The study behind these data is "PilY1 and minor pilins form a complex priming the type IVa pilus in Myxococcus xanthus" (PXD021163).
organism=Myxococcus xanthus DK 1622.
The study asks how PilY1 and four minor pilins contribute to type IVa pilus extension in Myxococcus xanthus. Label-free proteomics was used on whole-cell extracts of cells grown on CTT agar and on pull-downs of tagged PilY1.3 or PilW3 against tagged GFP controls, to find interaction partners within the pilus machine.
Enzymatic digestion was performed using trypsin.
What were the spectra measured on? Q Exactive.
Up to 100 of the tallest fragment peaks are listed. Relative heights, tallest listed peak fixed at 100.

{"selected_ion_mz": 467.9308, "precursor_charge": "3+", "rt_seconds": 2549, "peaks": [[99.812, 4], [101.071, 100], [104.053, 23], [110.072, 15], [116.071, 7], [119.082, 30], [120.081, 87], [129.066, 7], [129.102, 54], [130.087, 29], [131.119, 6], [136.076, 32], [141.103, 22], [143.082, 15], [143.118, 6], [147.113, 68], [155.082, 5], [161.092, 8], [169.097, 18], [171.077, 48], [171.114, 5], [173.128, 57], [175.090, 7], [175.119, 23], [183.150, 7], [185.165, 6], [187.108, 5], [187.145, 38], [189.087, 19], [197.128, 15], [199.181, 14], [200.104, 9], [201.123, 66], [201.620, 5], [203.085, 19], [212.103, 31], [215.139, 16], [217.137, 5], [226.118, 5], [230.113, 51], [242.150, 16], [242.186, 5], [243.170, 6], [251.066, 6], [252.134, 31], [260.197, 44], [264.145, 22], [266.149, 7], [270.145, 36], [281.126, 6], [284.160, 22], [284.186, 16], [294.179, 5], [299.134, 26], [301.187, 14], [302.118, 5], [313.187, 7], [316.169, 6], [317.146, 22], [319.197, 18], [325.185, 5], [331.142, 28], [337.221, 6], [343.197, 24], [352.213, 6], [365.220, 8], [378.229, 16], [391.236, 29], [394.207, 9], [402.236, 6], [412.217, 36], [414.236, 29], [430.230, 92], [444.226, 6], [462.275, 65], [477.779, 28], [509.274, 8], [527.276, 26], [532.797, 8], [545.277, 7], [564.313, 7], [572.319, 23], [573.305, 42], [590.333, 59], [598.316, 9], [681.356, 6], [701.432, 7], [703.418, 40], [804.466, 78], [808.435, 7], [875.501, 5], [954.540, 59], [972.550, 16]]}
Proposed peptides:
1. ISTQPATLQAMLK, probability 99%
Chemical formula: C61H108N16O19S
Theoretical neutral mass: 1400.7697 Da
Explained intensity: 76%
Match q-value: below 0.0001
Protein: Penicillin acylase family protein (MXAN_2906, Q1D8A6)
Order not shown by the fragments: I1-S2, T3-Q4
Fragment ions: 147.11 -> y_1 | 260.20 -> y_2 | 391.24 -> y_3 | 462.28 -> y_4 | 590.33 -> y_5 | 703.42 -> y_6 | 352.21 -> y_6²⁺ | 804.47 -> y_7 | 875.50 -> y_8 | 972.55 -> y_9 | 201.12 -> b_2 | 430.23 -> b_4 | 598.32 -> b_6 | 129.10 -> y_1-H2O | 130.09 -> y_1-NH3 | 242.19 -> y_2-H2O | 243.17 -> y_2-NH3 | 573.31 -> y_5-NH3 | 954.54 -> y_9-H2O | 477.78 -> y_9-H2O²⁺ | 284.16 -> b_3-H2O | 412.22 -> b_4-H2O | 509.27 -> b_5-H2O | 681.36 -> b_7-H2O | 173.13 -> a_2 | 402.24 -> a_4 | 141.10 -> internal PA-CO | 161.09 -> internal ST-CO | 169.10 -> internal PA | 171.08 -> internal ST-H2O | 175.09 -> internal AM-CO | 187.15 -> internal TL-CO | 189.09 -> internal ST | 197.13 -> internal TL-H2O | 200.10 -> internal QA | 203.09 -> internal AM | 212.10 -> internal TQ-H2O | 215.14 -> internal TL | 226.12 -> internal QP | 230.11 -> internal TQ | 242.15 -> internal LQ | 252.13 -> internal PAT-H2O | 270.15 -> internal PAT | 299.13 -> internal STQ-H2O | 313.19 -> internal LQA | 316.17 -> internal AML | 317.15 -> internal STQ | 325.19 -> internal TLQ-H2O | 331.14 -> internal QAM | 343.20 -> internal TLQ | 414.24 -> internal ATLQ | 444.23 -> internal LQAM | 101.07 -> Imm-Q | 104.05 -> Imm-M